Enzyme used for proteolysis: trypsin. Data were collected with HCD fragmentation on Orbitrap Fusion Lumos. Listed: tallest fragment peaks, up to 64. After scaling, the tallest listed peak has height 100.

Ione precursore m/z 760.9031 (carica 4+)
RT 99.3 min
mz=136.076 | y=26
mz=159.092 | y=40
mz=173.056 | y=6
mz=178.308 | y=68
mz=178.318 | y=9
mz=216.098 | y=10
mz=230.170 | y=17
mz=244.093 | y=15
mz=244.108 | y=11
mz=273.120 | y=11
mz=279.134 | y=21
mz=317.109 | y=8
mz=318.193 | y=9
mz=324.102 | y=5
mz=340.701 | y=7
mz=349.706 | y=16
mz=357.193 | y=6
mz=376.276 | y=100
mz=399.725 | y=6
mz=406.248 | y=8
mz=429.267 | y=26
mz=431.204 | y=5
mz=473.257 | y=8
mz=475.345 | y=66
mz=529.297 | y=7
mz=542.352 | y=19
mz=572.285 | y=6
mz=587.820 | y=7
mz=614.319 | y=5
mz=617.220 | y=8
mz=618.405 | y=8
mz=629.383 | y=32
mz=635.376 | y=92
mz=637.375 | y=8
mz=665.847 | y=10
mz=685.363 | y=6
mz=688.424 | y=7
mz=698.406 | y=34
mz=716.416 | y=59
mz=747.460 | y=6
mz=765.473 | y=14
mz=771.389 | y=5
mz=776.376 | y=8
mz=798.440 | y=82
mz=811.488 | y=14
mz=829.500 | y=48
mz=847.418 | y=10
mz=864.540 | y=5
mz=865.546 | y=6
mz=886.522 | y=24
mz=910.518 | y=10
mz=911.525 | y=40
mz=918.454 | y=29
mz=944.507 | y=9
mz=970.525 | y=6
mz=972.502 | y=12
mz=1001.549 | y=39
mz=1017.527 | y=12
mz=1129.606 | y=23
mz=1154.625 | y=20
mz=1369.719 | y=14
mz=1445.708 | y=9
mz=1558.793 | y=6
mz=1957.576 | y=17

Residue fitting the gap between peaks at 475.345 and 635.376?
Gap of 160.031 observed, consistent with residue mass 160.031 for cysteine (C) with carbamidomethylation.

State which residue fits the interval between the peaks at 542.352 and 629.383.
The peaks are 87.031 apart, matching serine (S) with residue mass 87.032.

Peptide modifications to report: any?
Yes, list a TMT 6/10/11-plex tag on the N-terminus, carbamidomethylation on C21 and a TMT 6/10/11-plex tag on K23.

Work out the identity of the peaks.
376.276  y(1)
475.345  y(2)
635.376  y(3)
318.193  y(3)²⁺
798.440  y(4)
399.725  y(4)²⁺
911.525  y(5)
1154.625  y(7)
1369.719  y(9)
685.363  y(9)²⁺
429.267  b(2)
542.352  b(3)
629.383  b(4)
716.416  b(5)
829.500  b(6)
886.522  b(7)
1001.549  b(8)
1129.606  b(9)
1445.708  b(12)
1558.793  b(13)
698.406  b(5)-H2O
811.488  b(6)-H2O
688.424  a(5)
173.056  int. GD
216.098  int. SQ
244.093  int. DQ
244.108  int. GW
273.120  int. SQG
317.109  int. NSD
324.102  int. YC(+57.02)
357.193  int. GWL
136.076  Y immonium
159.092  W immonium
230.170  whole tag

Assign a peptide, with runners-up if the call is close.
1. (+229.16)-AQLSSIGDQNSDLISQGWLYC(+57.02)VK(+229.16) (confidence 0.99)

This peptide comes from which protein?
Methionine aminopeptidase 1A (MAP1A, Q9SLN5), residues 61 to 83 (not unique: other genes encoding it, 2).